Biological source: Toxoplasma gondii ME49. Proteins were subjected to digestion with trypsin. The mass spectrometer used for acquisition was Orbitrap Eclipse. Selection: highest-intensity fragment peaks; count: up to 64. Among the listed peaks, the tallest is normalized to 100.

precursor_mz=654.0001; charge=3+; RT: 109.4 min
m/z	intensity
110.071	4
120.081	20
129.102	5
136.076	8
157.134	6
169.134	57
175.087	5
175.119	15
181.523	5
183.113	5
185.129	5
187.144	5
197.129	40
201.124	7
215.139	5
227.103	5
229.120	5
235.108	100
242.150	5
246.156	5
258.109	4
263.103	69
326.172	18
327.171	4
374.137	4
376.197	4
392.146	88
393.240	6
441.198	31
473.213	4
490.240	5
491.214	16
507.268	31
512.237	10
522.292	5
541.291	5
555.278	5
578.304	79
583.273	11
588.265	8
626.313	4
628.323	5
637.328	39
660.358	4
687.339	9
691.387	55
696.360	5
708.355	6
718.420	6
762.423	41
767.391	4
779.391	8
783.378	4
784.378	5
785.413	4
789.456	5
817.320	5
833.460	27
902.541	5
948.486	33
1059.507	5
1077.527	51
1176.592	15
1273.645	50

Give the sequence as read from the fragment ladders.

The precursor appears at m/z 654.0001 with charge 3+; its neutral mass is 1958.978 Da.

Reading the y ions from the C-terminus, with water plus a proton (19.018) as the start:
y1 175.119: +156.101 = R
y2 246.156: +71.037 = A
y4 507.268: +261.112 = tentatively F + N, order unknown
y5 578.304: +71.036 = A
y6 691.387: +113.083 = L/I
y7 762.423: +71.036 = A
y8 833.460: +71.037 = A
y9 948.486: +115.026 = D
y10 1077.527: +129.041 = E
y11 1176.592: +99.065 = V
y12 1273.645: +97.053 = P
Taking the last y ion from MH+ leaves 686.34 = a gap, left open

b ladder from the N-terminus, baseline proton = 1.007:
b2 263.103: +262.096 = tentatively D + F, or M + M, order unknown
b3 392.146: +129.043 = E
b4 491.214: +99.068 = V
b5 588.265: +97.051 = P
b6 687.339: +99.074 = V
b7 784.378: +97.039 = P

These singly charged ions give only part of the sequence: <262.096>EVPVPVEDAALA<261.112>AR. Read L as L or I.

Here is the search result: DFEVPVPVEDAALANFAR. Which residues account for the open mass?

DF weighs 262.095, for the gap of 262.096.
NF weighs 261.111, for the gap of 261.112.
The peptide's calculated mass is 1958.974 Da.

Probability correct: 0.99
Annotated peaks: 175.119 (y1), 246.156 (y2), 507.268 (y4), 578.304 (y5), 691.387 (y6), 762.423 (y7), 833.460 (y8), 948.486 (y9), 1077.527 (y10), 1176.592 (y11), 1273.645 (y12), 637.328 (y12^2+), 263.103 (b2), 392.146 (b3), 491.214 (b4), 588.265 (b5), 687.339 (b6), 784.378 (b7), 376.197 (y3-NH3), 490.240 (y4-NH3), 1059.507 (y10-H2O), 628.323 (y12-H2O^2+), 374.137 (b3-H2O), 235.108 (a2), 157.134 (internal-AL-CO), 169.134 (internal-VP-CO), 185.129 (internal-AL), 197.129 (internal-VP), 201.124 (internal-EV-CO), 229.120 (internal-EV), 326.172 (internal-EVP), 441.198 (internal-PVED), 512.237 (internal-PVEDA), 522.292 (internal-PVPVE), 583.273 (internal-PVEDAA), 120.081 (Imm-F)
Probable second peptide in the scan: QETEEEAIQLASLVFPR/3 at m/z 654.01, with 258.109 (b2), 718.420 (y6), 789.456 (y7), 817.320 (b7), 902.541 (y8)